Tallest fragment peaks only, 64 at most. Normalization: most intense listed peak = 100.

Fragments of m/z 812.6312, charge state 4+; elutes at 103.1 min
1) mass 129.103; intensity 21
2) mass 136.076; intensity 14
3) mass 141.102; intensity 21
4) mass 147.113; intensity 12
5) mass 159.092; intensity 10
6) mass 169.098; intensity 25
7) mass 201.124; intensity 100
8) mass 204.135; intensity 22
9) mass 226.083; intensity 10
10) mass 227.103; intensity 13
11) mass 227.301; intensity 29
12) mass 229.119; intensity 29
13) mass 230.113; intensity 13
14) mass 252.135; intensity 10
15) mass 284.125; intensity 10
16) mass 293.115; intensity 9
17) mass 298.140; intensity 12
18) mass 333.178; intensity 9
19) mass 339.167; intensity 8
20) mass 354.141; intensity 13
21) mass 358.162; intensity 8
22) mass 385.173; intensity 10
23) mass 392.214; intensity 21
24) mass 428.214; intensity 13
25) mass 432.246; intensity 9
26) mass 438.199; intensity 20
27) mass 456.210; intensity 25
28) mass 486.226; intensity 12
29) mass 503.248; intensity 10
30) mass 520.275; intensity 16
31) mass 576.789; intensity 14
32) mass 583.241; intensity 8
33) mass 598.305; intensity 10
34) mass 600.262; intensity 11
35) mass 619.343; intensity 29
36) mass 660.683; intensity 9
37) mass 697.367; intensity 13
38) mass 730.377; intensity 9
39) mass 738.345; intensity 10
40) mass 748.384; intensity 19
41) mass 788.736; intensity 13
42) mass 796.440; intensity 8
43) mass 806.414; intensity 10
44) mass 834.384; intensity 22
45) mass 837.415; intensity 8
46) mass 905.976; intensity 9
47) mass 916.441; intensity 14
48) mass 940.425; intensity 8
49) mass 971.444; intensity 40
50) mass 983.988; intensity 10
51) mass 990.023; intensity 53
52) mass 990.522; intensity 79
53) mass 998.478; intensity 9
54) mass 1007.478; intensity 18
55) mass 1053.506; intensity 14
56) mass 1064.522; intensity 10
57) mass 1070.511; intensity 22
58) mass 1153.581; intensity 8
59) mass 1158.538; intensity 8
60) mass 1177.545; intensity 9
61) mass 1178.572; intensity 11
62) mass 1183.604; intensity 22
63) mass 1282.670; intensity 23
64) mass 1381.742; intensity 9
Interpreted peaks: 147.113 (y1+), 392.214 (y4+), 520.275 (y5+), 619.343 (y6+), 748.384 (y7+), 916.441 (y9+), 1177.545 (y12+), 1007.478 (y19++), 1178.572 (y22++), 229.119 (b2+), 358.162 (b3+), 600.262 (b5+), 129.103 (y1-H2O+), 503.248 (y5-NH3+), 730.377 (y7-H2O+), 998.478 (y19-H2O++), 583.241 (b5-NH3+), 201.124 (a2+), 136.076 (imm. Y)
Call: DIENQYETQITQIEHEVSSSGQ[-17.0265]EVQSSAK
Certainty: toss-up
Precursor neutral mass: 3246.496 Da

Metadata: The sample is from Arabidopsis thaliana. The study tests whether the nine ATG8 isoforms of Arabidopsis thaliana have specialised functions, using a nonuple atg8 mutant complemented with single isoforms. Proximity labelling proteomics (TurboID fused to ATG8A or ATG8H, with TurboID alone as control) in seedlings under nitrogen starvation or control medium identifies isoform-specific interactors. The sample: strain: Col-0; material: seedlings, 7-day-old; extract: streptavidin pull-down of biotinylated proteins, on-bead trypsin digest. Cleavage enzyme: trypsin. The peptide ions were fragmented by HCD; the mass spectrometer was Orbitrap Exploris 480.